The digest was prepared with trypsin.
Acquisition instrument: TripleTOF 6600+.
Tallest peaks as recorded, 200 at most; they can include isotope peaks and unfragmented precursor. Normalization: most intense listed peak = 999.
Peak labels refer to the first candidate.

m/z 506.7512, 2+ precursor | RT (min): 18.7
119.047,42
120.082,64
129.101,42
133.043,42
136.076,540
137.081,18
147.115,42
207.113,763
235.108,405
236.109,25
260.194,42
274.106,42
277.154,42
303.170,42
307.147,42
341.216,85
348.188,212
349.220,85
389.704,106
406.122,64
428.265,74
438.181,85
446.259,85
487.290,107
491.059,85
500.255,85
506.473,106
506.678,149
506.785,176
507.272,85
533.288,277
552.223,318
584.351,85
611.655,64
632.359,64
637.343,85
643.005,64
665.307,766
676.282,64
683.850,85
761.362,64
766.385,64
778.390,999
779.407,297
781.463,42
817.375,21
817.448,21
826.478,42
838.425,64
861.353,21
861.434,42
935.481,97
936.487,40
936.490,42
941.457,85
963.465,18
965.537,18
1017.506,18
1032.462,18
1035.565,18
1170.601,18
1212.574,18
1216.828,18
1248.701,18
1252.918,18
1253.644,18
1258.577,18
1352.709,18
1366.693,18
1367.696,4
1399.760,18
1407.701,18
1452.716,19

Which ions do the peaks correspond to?
147.115 y1 +K, 307.147 y2 +C[Carbamidomethyl], 438.181 y3 +M, 552.223 y4 +N, 665.307 y5 +L, 778.390 y6 +L, 389.704 y6^2+, 941.457 y7 +Y, 235.108 b2 +AY, 348.188 b3 +L, 129.101 y1-H2O, 761.362 y6-NH3, 207.113 a2, 277.154 int YL, 341.216 int LLN, 406.122 int NMC[Carbamidomethyl], 133.043 imm(C(cam)), 136.076 imm(Y), 137.081 imm(Y) iso1, 236.109 b2 iso1

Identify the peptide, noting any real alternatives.
AYLLNMC[Carbamidomethyl]K
How sure: very strong, 99%

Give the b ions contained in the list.
b2 and b3.